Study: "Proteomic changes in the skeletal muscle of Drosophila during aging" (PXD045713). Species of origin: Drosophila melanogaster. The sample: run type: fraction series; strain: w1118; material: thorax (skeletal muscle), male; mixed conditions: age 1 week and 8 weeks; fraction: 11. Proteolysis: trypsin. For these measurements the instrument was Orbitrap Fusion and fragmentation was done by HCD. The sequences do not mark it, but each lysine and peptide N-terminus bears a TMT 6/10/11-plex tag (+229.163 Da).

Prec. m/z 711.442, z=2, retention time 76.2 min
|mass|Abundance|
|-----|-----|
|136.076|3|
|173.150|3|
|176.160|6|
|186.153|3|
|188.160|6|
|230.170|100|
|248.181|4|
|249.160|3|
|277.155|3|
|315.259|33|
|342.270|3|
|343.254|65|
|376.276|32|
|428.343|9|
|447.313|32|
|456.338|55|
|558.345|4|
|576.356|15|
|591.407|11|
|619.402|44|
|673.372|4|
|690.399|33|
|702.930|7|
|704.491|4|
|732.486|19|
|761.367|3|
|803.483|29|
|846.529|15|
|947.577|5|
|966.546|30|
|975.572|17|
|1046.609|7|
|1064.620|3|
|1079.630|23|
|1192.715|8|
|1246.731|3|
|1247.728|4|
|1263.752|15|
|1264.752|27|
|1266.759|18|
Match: LLYLNEAK (prob. 99%)
Mods: only the fixed ones
Theoretical neutral mass: 1420.8695 Da
Explained intensity: 85%
Backbone bonds with an ion: 7 of 7
Measured neutral mass: 1420.869 Da
Order not fixed by the main ion series: none
Ions assigned: 376.276 (y1), 447.313 (y2), 576.356 (y3), 690.399 (y4), 803.483 (y5), 966.546 (y6), 1079.630 (y7), 343.254 (b1), 456.338 (b2), 619.402 (b3), 732.486 (b4), 846.529 (b5), 975.572 (b6), 1046.609 (b7), 558.345 (y3-H2O), 673.372 (y4-NH3), 315.259 (a1), 428.343 (a2), 591.407 (a3), 704.491 (a4), 947.577 (a6), 702.930 (prec-NH3^2+), 249.160 (int LY-CO), 277.155 (int LY), 136.076 (imm(Y)), 230.170 (tag ion)